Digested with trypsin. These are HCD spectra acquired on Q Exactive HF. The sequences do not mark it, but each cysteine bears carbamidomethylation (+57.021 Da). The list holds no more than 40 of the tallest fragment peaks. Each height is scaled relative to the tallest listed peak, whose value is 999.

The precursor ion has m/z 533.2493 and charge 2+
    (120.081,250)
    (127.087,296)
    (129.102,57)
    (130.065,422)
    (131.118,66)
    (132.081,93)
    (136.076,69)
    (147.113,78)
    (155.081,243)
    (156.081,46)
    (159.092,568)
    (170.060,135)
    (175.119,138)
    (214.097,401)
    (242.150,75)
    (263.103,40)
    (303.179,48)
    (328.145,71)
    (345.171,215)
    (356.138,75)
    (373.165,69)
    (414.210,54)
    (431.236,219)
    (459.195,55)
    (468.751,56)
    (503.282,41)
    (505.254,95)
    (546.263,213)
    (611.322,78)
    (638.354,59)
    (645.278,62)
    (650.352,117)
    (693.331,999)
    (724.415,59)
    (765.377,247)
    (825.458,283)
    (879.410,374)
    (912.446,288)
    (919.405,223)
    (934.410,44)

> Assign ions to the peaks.
175.119: y1 +R, 303.179: y2 +Q, 431.236: y3 +Q, 546.263: y4 +D, 693.331: y5 +F, 879.410: y6 +W, 373.165: b2 +WW, 414.210: y3-NH3, 345.171: a2, 263.103: internal FD, 120.081: immonium F, 159.092: immonium W

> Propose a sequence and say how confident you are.
WWFDQQR, 99%
Likely also present: GPFDFDQIK/2 at m/z 533.77, with 147.113: y1, 155.081: b2, 503.282: y4, 650.352: y5, 765.377: y6, 912.446: y7